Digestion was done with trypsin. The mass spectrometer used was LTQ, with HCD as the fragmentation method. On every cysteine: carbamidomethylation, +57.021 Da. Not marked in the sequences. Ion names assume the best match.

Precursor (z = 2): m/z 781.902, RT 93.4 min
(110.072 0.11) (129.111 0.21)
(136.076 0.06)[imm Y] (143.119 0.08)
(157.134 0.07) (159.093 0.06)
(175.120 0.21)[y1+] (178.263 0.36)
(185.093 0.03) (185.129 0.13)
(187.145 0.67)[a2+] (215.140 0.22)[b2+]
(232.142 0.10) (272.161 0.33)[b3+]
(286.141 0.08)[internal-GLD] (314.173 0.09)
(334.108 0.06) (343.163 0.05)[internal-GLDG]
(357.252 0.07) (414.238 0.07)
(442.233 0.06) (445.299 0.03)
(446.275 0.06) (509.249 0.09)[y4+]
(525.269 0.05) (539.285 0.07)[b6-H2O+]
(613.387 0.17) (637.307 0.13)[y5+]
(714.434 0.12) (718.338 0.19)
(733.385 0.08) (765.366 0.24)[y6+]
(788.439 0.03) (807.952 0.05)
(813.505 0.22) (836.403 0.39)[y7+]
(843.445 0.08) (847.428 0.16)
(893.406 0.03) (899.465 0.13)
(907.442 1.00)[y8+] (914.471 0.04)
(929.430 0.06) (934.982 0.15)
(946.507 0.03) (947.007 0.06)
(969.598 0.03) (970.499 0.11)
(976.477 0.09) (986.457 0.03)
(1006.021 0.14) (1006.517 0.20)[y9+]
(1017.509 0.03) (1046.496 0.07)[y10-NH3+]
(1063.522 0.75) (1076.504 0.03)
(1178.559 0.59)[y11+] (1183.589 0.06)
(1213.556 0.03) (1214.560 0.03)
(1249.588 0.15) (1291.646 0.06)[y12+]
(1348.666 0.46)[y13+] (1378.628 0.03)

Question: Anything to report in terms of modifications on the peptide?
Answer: No, nothing to report.

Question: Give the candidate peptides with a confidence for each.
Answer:
1. TIGLDGVAAQQGNYR: 0.99